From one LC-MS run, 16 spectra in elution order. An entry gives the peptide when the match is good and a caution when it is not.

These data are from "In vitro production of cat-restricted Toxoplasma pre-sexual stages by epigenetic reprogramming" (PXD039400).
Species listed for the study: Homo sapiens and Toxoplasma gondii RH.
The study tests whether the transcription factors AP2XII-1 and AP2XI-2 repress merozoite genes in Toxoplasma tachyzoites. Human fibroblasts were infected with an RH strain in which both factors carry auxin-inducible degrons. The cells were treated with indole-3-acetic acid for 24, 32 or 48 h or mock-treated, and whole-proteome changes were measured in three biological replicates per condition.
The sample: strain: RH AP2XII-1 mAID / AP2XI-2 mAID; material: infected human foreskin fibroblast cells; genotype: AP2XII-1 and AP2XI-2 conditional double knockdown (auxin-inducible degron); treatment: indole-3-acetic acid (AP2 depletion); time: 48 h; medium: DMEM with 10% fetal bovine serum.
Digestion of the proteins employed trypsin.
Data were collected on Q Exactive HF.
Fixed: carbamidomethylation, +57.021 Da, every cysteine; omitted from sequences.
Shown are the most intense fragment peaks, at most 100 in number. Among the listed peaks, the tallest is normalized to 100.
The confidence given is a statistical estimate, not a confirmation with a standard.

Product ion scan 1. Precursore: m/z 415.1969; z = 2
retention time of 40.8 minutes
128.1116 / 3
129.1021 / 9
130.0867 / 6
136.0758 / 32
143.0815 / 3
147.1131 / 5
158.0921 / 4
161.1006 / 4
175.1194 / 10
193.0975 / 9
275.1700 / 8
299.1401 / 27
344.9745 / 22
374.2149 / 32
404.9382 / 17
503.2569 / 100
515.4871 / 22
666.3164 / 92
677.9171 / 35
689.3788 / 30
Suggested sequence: YYEAGAR
Estimated confidence: fairly confident
Peaks accounted for:
ion	m/z
Y immonium	136.0758
y1-NH3	158.0921
y1	175.1194
a2	299.1401
y4	374.2149
y5	503.2569
y6	666.3164

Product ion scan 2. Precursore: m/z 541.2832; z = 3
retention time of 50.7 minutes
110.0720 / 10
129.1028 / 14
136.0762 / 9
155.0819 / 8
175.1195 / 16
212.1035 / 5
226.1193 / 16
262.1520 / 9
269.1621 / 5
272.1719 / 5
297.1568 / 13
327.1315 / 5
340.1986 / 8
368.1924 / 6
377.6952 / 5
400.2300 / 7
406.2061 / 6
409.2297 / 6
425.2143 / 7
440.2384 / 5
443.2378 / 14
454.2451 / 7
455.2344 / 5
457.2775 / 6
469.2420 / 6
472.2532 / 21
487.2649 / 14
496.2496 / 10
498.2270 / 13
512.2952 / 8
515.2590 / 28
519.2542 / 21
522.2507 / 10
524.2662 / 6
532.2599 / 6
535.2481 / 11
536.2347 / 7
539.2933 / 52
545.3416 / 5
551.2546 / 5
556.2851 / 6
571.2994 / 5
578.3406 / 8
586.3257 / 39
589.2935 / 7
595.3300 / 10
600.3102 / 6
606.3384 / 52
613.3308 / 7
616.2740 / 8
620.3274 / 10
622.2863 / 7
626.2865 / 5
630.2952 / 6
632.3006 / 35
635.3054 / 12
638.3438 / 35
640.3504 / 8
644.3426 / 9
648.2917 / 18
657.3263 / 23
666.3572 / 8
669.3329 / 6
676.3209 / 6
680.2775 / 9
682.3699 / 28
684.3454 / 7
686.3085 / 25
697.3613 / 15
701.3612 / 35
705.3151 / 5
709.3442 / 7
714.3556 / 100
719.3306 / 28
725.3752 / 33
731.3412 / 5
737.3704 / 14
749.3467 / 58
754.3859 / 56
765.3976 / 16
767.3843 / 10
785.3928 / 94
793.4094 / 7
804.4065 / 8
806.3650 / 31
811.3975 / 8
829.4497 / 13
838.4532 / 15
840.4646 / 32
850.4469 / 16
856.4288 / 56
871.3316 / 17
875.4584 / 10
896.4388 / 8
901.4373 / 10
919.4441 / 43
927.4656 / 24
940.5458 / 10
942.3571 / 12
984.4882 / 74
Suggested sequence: RPSPPAPLSSPGTDSR
Estimated confidence: fairly confident
Peaks accounted for:
ion	m/z
y1	175.1195
y2	262.1520
b8-NH3 2+	400.2300
b10-NH3 2+	487.2649
y5	535.2481
a6	578.3406
b6	606.3384
y6	632.3006
y14-NH3 2+	676.3209
y7	719.3306
y8	806.3650
y9-H2O	901.4373
y9	919.4441

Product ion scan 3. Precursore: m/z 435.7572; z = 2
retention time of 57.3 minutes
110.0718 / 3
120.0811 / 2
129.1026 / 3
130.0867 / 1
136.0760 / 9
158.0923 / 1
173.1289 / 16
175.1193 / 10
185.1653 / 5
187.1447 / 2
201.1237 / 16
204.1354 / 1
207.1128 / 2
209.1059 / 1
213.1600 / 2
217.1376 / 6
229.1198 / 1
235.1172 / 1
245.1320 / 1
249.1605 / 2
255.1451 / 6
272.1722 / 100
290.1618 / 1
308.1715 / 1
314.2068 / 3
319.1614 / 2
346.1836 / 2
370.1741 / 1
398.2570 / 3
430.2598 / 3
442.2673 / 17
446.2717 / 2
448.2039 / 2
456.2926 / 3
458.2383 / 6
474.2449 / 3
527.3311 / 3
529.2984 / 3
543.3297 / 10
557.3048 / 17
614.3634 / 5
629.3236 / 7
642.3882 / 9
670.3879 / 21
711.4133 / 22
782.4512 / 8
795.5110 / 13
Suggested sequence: SLIVADPR
Estimated confidence: leaning
Peaks accounted for:
ion	m/z
y1-NH3	158.0923
a2	173.1289
y1	175.1193
int IV-CO	185.1653
b2	201.1237
int IV	213.1600
y2-NH3	255.1451
y2	272.1722
b3	314.2068
y3-NH3	370.1741
y4	458.2383
y5	557.3048
y6	670.3879
Apparently also in the isolation window: TDGIHAPSAALPR [z=3] - y4 456.2926, y5 527.3311, y6 614.3634, y7 711.4133, y8 782.4512

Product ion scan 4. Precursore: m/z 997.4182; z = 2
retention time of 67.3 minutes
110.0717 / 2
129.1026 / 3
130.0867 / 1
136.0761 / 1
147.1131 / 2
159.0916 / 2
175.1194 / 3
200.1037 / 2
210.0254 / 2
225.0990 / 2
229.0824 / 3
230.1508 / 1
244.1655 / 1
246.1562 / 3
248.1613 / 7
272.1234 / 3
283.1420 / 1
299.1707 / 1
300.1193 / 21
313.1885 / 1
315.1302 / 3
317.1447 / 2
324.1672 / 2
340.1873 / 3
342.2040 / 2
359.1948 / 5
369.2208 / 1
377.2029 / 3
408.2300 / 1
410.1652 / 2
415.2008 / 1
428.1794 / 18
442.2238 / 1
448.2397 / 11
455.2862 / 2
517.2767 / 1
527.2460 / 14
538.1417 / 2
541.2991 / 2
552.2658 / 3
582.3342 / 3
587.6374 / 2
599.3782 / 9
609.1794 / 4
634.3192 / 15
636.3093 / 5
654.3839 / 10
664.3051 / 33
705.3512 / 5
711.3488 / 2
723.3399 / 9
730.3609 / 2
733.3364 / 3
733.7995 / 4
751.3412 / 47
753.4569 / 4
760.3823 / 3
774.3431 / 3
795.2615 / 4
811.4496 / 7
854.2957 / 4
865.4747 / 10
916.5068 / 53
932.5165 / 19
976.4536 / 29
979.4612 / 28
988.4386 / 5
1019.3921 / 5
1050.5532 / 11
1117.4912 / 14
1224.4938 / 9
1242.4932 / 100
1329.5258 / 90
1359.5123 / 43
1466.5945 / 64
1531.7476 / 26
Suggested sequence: no confident match

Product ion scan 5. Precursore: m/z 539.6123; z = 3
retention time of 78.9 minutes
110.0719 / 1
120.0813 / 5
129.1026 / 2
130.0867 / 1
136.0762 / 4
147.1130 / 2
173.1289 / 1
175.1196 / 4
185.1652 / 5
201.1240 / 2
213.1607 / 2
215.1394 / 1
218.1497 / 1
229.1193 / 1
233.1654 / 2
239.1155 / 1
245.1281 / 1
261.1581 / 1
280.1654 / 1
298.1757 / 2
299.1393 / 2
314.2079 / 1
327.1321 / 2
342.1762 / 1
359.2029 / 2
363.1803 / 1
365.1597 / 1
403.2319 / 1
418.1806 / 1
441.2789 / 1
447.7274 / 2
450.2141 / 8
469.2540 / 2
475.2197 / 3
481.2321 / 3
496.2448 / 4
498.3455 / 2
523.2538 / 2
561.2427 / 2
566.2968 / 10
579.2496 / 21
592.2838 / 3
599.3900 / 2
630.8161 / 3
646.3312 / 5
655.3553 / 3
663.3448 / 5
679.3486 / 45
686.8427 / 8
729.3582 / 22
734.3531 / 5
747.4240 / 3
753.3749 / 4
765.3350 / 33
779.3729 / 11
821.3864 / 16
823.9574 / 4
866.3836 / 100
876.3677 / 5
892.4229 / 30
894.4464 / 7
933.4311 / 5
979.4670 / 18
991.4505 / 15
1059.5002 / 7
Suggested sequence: unassigned
Several fragments fit a peptide of similar m/z: VLTWESGMR [z=2] - y1 175.1196, b2 213.1607, b3 314.2079, y3 363.1803, y4 450.2141, y6 765.3350, y7 866.3836, y8 979.4670

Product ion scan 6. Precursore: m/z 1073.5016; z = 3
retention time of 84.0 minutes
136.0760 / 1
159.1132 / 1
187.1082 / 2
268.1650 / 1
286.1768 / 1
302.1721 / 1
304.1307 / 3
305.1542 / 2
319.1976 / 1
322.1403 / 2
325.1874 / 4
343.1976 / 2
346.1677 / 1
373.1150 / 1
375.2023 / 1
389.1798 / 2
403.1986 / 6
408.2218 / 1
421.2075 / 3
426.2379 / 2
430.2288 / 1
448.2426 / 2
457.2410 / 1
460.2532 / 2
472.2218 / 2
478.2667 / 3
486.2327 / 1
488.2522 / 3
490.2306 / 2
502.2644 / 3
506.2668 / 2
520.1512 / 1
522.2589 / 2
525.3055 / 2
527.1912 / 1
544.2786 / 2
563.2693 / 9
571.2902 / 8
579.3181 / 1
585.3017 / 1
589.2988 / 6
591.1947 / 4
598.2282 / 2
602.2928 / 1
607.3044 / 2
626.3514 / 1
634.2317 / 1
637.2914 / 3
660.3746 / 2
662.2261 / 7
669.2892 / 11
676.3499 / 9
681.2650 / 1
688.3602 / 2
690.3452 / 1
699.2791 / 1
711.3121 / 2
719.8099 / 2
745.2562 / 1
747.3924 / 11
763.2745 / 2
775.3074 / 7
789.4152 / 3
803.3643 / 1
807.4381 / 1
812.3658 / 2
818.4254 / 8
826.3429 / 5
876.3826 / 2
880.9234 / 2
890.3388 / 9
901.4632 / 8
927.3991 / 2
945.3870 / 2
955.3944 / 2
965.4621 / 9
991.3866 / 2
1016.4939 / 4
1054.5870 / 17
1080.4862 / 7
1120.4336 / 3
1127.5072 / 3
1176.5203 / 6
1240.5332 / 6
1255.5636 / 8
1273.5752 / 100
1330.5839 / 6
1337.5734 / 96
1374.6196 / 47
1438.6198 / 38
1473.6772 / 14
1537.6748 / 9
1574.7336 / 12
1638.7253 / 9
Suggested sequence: no peptide assigned
Several fragments fit a peptide of similar m/z: SVVGYTVTPCDM(+15.99)AAIDETAK [z=2] - b2 187.1082, b3 286.1768, y3 319.1976, b4 343.1976, y4 448.2426, y5 563.2693, b6 607.3044, y6 676.3499, y7 747.3924, y8 818.4254, y9 965.4621, y10 1080.4862, y12 1337.5734, y13 1438.6198, y15 1638.7253

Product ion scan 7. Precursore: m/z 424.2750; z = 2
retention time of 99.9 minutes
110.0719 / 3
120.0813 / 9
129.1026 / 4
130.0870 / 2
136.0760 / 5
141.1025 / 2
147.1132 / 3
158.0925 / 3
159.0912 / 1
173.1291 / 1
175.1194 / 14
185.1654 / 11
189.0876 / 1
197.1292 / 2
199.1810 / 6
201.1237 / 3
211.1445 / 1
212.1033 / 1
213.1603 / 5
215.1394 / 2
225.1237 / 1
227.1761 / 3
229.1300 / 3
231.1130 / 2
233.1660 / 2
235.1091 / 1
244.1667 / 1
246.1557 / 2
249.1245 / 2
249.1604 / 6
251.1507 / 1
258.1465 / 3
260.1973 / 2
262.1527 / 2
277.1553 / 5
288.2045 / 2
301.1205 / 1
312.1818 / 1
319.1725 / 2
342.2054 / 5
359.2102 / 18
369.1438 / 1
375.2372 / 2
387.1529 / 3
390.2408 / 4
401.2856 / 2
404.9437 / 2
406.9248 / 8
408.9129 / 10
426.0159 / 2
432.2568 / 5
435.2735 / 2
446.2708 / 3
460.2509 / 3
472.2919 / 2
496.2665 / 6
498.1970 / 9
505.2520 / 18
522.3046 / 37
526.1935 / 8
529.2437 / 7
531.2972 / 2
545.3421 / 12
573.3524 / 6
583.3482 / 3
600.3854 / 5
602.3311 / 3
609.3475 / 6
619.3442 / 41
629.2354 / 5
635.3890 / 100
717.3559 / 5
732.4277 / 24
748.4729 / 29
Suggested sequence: VLLYLAR
Estimated confidence: leaning
Peaks accounted for:
ion	m/z
Y immonium	136.0760
y1-NH3	158.0925
y1	175.1194
a2	185.1654
int LL-CO	199.1810
b2	213.1603
int LL	227.1761
y2-NH3	229.1300
y2	246.1557
int LY-CO	249.1604
int LY	277.1553
int LLY	390.2408
y4	522.3046
y5	635.3890
y6	748.4729

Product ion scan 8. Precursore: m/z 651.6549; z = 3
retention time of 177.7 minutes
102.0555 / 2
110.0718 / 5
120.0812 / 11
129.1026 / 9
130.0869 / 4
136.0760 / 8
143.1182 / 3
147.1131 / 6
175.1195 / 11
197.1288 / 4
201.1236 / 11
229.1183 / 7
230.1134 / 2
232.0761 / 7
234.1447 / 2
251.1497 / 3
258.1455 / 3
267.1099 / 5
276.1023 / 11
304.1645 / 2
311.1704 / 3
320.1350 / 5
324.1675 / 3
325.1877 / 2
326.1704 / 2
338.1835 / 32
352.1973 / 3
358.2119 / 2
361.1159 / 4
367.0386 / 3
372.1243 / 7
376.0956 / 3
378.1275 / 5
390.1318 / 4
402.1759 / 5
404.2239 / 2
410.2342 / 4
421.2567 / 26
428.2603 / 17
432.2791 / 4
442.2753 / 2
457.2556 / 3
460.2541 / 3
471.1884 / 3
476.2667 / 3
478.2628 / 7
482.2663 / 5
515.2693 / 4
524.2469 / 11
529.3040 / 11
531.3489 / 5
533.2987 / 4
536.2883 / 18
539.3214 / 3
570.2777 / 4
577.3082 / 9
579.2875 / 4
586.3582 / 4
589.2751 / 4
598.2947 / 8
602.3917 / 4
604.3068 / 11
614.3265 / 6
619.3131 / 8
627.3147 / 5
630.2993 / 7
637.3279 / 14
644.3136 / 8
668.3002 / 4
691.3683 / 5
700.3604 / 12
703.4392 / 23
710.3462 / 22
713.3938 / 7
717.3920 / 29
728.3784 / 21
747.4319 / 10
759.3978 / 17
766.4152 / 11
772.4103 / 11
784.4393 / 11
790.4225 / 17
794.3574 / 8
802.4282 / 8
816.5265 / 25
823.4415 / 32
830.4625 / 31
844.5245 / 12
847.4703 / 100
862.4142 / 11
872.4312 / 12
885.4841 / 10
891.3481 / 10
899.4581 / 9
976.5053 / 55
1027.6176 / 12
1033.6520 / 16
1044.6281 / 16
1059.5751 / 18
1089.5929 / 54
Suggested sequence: unknown

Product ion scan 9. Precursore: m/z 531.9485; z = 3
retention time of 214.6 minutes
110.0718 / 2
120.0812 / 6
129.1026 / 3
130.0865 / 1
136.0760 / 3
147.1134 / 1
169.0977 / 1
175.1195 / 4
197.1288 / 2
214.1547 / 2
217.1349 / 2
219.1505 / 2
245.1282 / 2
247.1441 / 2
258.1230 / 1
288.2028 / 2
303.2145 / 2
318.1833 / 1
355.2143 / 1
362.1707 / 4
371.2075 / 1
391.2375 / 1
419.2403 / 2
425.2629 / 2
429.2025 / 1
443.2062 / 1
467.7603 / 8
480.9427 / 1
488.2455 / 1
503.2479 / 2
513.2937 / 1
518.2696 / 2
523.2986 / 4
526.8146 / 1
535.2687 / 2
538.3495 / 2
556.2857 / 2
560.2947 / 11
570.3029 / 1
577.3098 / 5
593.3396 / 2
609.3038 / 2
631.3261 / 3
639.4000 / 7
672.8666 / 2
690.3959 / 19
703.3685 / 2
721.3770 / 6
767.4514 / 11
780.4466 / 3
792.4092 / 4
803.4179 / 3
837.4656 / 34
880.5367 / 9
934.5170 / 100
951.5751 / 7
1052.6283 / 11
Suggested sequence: GQAWIVFASVESATK
Estimated confidence: fairly confident
Peaks accounted for:
ion	m/z
F immonium	120.0812
y1-H2O	129.1026
y1-NH3	130.0865
y1	147.1134
b4	443.2062
y5	535.2687
b5	556.2857
y7-H2O	703.3685
y7	721.3770
y8	792.4092

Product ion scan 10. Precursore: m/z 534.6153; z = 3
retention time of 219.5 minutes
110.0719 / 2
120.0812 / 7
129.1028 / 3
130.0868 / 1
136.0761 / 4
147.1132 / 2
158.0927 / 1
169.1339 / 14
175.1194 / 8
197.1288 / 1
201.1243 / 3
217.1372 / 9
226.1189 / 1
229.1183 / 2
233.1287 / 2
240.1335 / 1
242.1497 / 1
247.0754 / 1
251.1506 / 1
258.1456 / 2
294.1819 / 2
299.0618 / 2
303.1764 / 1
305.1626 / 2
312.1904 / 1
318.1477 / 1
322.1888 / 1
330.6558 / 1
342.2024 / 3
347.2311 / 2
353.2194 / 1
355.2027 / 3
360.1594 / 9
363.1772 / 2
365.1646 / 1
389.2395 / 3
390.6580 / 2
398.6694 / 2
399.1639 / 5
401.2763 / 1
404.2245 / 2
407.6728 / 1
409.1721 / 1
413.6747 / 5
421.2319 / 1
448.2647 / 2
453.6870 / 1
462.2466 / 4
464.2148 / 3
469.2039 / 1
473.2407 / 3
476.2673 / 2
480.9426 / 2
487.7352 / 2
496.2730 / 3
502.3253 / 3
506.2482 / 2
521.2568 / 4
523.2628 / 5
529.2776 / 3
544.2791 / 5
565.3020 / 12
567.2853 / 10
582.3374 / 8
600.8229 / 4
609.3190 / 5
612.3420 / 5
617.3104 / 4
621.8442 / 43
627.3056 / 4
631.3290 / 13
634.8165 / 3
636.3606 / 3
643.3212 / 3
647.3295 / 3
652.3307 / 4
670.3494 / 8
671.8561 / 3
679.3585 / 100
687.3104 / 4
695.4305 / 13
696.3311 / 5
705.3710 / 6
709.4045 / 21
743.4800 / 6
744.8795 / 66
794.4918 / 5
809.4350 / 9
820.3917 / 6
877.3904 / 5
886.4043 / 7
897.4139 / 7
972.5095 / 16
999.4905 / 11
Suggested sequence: unassigned

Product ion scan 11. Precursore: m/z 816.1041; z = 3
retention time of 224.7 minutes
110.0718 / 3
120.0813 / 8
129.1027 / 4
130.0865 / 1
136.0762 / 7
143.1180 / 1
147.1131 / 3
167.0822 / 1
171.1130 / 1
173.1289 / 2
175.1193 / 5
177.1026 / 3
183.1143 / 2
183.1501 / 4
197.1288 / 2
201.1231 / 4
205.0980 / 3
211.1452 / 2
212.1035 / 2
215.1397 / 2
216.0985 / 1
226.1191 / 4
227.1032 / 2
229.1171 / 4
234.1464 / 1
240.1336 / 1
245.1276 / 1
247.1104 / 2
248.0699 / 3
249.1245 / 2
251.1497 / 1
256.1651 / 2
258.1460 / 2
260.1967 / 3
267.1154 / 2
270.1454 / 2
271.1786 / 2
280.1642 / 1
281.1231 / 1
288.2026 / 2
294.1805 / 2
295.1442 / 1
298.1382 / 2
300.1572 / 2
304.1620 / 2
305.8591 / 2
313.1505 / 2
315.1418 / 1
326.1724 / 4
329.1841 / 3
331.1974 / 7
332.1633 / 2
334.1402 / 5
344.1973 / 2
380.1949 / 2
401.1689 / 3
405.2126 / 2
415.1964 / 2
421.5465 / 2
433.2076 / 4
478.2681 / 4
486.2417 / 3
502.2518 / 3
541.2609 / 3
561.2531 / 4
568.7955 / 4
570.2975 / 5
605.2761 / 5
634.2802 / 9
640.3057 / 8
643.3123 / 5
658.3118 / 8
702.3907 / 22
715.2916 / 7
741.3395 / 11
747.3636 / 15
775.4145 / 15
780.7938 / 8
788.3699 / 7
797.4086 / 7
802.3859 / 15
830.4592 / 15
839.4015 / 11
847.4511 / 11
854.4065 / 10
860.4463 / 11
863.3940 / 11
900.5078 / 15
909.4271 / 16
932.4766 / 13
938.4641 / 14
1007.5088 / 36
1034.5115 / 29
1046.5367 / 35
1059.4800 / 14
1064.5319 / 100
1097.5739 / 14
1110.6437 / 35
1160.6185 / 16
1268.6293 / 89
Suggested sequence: unidentified

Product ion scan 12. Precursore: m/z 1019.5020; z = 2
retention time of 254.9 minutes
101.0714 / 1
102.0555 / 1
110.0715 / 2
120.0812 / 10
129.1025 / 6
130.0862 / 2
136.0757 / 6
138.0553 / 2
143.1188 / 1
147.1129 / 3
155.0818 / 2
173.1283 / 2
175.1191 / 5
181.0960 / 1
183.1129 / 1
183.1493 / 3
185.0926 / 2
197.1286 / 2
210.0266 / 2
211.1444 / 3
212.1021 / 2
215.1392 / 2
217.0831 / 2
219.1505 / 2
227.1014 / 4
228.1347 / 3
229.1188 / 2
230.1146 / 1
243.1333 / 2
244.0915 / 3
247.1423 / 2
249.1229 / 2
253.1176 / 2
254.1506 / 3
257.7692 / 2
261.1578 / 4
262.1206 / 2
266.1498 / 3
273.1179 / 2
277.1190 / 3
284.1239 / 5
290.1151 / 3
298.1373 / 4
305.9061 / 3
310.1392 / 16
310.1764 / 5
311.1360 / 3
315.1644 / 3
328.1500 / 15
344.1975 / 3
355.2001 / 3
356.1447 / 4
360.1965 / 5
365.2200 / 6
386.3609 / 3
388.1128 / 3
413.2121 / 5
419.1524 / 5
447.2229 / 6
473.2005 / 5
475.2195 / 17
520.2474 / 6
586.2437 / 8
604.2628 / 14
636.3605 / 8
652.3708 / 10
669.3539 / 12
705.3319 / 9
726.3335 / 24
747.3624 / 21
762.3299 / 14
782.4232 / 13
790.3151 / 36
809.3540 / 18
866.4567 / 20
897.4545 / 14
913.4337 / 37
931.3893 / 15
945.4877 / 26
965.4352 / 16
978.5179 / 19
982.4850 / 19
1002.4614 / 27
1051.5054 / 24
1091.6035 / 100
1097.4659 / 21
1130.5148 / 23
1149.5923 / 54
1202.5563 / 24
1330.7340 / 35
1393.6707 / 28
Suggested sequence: none found

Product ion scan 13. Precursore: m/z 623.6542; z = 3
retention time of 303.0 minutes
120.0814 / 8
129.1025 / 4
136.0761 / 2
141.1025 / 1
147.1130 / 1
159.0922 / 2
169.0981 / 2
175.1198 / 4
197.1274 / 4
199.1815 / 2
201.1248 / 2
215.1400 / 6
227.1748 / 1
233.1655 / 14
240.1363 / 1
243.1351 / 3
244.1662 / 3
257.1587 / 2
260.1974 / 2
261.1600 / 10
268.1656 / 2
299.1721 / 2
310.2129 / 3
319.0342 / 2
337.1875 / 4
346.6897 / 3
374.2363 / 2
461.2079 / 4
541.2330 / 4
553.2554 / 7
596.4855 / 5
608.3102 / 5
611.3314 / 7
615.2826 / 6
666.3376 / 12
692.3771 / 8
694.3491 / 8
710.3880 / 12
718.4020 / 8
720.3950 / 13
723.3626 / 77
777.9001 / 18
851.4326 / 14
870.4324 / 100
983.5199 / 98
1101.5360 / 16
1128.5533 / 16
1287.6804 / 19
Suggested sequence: none found

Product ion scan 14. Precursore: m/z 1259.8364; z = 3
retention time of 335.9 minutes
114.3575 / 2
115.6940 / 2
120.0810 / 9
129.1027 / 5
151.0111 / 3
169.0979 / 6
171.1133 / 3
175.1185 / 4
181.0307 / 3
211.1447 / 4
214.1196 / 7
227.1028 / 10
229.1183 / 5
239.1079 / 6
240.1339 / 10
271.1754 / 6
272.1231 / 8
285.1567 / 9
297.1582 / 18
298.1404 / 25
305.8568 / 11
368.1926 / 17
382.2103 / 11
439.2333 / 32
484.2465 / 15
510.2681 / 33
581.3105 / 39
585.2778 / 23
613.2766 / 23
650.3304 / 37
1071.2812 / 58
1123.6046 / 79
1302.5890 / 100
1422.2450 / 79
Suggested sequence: unidentified

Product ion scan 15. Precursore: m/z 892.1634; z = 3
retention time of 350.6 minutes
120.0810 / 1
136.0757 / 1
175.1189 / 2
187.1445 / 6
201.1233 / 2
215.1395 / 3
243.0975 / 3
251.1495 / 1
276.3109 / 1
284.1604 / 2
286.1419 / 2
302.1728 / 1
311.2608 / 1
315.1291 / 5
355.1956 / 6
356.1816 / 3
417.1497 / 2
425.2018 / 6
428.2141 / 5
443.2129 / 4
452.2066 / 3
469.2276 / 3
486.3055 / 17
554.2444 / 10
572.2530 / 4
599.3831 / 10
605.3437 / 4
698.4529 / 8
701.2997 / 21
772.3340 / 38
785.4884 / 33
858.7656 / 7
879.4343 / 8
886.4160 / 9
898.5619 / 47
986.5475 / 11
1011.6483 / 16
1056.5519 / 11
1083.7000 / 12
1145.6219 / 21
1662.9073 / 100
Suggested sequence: TISAVGEQLLPTVEHLQLELDQLK
Estimated confidence: tentative
Peaks accounted for:
ion	m/z
a2	187.1445
b2	215.1395
b3-H2O	284.1604
int VGE	286.1419
b3	302.1728
int GEQ	315.1291
b4-H2O	355.1956
int GEQL	428.2141
y8	986.5475
y14	1662.9073

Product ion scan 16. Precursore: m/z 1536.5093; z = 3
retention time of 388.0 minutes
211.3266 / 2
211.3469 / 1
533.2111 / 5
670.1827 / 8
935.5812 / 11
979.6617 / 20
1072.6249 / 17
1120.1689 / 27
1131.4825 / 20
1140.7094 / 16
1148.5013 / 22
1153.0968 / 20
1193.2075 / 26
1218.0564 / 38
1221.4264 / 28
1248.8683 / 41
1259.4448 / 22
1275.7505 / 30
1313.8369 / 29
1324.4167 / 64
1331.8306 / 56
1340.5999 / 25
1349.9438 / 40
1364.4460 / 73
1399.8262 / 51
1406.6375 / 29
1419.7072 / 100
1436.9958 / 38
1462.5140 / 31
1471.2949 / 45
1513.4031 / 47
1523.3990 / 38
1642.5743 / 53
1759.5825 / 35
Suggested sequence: no reliable match